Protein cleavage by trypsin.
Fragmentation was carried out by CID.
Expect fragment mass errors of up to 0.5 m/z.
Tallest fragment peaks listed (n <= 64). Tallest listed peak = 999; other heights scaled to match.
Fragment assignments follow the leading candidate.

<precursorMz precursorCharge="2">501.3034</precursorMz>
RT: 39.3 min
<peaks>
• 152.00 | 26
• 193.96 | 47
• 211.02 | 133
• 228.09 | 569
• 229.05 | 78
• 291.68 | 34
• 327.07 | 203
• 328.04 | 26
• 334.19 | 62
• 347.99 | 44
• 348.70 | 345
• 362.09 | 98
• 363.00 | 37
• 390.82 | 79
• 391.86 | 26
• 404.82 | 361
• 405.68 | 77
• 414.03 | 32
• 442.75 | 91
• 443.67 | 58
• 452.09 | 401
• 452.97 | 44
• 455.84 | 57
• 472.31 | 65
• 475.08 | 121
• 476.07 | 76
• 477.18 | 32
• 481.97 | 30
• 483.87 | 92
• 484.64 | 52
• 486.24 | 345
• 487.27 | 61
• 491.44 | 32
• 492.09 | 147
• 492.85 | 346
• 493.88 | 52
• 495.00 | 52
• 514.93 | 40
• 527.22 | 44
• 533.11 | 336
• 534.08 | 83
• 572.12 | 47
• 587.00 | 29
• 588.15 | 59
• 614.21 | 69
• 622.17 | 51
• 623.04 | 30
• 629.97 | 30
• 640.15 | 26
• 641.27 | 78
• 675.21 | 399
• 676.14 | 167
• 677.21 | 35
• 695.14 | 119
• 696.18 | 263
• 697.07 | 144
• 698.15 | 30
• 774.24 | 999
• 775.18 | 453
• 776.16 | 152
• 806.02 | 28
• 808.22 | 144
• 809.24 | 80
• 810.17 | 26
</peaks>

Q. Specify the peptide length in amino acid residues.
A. It contains 10 residues.

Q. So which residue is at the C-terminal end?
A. The residue is lysine (K).

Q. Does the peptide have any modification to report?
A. No reportable modification.

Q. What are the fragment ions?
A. 362.09 -> y4 | 475.08 -> y5 | 588.15 -> y6 | 675.21 -> y7 | 774.24 -> y8 | 452.09 -> y9 2+ | 228.09 -> b2 | 327.07 -> b3 | 414.03 -> b4 | 527.22 -> b5 | 640.15 -> b6 | 442.75 -> y9-H2O 2+ | 211.02 -> b2-NH3 | 622.17 -> b6-H2O | 492.09 -> parent-H2O 2+ | 676.14 -> y7 M+1 | 775.18 -> y8 M+1

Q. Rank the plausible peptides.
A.
#1 VQVSLLGSAK: 99%

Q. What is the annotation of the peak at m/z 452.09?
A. The peak at m/z 452.09 is assigned to y9 2+, which represents the last 9 residues (QVSLLGSAK), charge 2+.

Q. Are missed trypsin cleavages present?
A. Missed sites: 0.

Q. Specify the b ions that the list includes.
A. b2, b3, b4, b5 and b6.